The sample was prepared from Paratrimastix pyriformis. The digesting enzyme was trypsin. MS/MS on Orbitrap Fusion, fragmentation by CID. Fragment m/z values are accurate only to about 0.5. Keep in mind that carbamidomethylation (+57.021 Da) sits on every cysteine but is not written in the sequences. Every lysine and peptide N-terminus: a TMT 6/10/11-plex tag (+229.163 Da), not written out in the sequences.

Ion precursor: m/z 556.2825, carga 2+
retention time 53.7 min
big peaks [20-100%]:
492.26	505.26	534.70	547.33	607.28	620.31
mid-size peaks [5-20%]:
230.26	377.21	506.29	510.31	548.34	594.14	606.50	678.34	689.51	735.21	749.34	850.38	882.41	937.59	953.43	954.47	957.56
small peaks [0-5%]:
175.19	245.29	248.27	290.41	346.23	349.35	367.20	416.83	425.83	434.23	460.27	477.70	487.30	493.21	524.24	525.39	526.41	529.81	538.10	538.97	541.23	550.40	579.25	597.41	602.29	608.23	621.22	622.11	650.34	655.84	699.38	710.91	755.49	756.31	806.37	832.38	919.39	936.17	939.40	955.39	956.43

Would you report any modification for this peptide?
No, there is none to report.

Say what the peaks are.
mz,ion
175.19,y1 +R
434.23,y4 +ATS
505.26,y5 +A
620.31,y6 +D
377.21,b1 +F
492.26,b2 +D
607.28,b3 +D
678.34,b4 +A
749.34,b5 +A
850.38,b6 +T
346.23,y3-NH3
487.30,y5-H2O
602.29,y6-H2O
832.38,b6-H2O
919.39,b7-H2O
579.25,a3
650.34,a4
547.33,p-H2O(2+)
493.21,b2 isotope
506.29,y5 isotope
608.23,b3 isotope
621.22,y6 isotope

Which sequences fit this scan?
FDDAATSR
Reliability: very strong, 99%

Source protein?
AB-hydrolase YheT (PAPYR_4699, A0ABQ8UM90), residues 296 to 303.

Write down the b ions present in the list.
b1, b2, b3, b4, b5 and b6.

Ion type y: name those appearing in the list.
y1, y4, y5 and y6.